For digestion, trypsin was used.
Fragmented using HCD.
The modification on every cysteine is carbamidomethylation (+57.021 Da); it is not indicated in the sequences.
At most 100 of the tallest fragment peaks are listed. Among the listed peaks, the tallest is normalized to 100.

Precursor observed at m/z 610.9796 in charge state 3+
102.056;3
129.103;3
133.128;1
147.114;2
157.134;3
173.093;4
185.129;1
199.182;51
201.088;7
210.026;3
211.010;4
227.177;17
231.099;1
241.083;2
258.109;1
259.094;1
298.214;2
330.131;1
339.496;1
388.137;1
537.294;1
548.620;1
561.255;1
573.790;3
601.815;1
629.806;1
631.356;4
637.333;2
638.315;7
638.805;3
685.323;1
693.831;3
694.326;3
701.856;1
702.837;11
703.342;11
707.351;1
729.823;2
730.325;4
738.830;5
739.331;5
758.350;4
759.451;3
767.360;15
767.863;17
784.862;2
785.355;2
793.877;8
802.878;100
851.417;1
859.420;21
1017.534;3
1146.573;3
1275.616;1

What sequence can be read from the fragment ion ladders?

Precursor m/z 610.9796 at 3+ works out to 1829.917 Da neutral mass.

y series read C-terminus first; origin at water plus a proton (19.018):
y1 147.114: +128.096 = K
y? 631.356: +484.242 = a gap, left open
y? 759.451: +128.095 = K
y? 1017.534: +258.083 = tentatively E + E
y? 1146.573: +129.039 = E
y? 1275.616: +129.043 = E
How far from the last y ion to MH+? 555.31 = a gap, left open

b-ion series, N-terminus onward, starting at 1.007 (a proton):
b2 227.177: +226.170 = tentatively L/I + L/I
b3 298.214: +71.037 = A

Between the cleavages of b 298.214 and y 1275.616, by the precursor mass: 258.10 = tentatively E + E

These singly charged ions give only part of the sequence: (226.170 Da)A(258.10 Da)EE(258.083 Da)K(484.242 Da)K.

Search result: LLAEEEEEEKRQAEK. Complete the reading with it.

LL weighs 226.168, for the gap of 226.170.
EE weighs 258.085, for the gap of 258.10.
EE weighs 258.085, for the gap of 258.083.
RQAE weighs 484.239, for the gap of 484.242.
Its calculated mass is 1829.901 Da, and the precursor gives 1829.917.

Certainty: very high
Ion assignments: 147.11 [y1+], 631.36 [y5+], 759.45 [y6+], 1017.53 [y8+], 1146.57 [y9+], 573.79 [y9++], 1275.62 [y10+], 638.32 [y10++], 702.84 [y11++], 767.36 [y12++], 802.88 [y13++], 859.42 [y14++], 227.18 [b2+], 298.21 [b3+], 129.10 [y1-H2O+], 629.81 [y10-NH3++], 693.83 [y11-H2O++], 694.33 [y11-NH3++], 758.35 [y12-H2O++], 793.88 [y13-H2O++], 199.18 [a2+], 157.13 [internal LA-CO], 173.09 [internal AE-CO], 185.13 [internal LA], 201.09 [internal AE], 231.10 [internal EE-CO], 241.08 [internal EE-H2O], 259.09 [internal EE], 330.13 [internal AEE], 388.14 [internal EEE], 102.06 [imm. E], 703.34 [y11++ 13C], 767.86 [y12++ 13C]